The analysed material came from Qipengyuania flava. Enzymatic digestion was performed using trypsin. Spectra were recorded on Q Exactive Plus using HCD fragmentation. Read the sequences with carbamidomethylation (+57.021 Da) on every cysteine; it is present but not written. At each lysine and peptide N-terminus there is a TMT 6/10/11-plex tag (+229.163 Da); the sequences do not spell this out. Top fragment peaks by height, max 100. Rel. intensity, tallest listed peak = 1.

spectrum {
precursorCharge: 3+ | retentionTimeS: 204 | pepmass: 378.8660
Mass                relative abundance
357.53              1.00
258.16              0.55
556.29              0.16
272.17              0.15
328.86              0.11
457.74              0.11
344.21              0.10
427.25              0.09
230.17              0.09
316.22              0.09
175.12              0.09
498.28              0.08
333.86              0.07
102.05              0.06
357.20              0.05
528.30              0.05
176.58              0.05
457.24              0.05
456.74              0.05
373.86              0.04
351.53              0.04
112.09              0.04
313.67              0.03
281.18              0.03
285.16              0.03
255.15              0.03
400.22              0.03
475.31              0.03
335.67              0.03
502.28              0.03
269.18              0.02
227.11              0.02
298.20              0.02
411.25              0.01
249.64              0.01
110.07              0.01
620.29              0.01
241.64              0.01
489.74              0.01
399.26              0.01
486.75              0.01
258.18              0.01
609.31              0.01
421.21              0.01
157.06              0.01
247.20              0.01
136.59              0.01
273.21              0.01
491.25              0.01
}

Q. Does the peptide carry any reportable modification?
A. Yes. Present: oxidation on M2.

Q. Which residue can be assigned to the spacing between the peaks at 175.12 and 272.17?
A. Gap: 97.05 | Match: proline (P) | Residue mass: 97.05

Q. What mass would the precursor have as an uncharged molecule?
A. 1133.576 Da [(m/z − 1.00728) × 3].

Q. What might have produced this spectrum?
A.
* NM[+15.9949]ESRPR	almost certain

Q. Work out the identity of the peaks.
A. y1 = 175.12 | y2 = 272.17 | y2^2 = 136.59 | y4^2 = 258.16 | b1 = 344.21 | b2 = 491.25 | b3 = 620.29 | y2-NH3 = 255.15 | y3-NH3 = 411.25 | y4-NH3 = 498.28 | y4-NH3^2 = 249.64 | y5-H2O^2 = 313.67 | b2-CH4SO = 427.25 | b3-CH4SO = 556.29 | a1 = 316.22 | precursor-CH4SO^3 = 357.53 | imm(E) = 102.05 | imm(R-NH3) = 112.09 | intact tag = 230.17

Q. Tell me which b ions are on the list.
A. b1, b2 and b3.

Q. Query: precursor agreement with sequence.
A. The error is -4.6 ppm, given a calculated m/z of 378.8678.

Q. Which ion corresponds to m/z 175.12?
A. At m/z 175.12 the ion is y1, which denotes the last residue (R), charge 1+.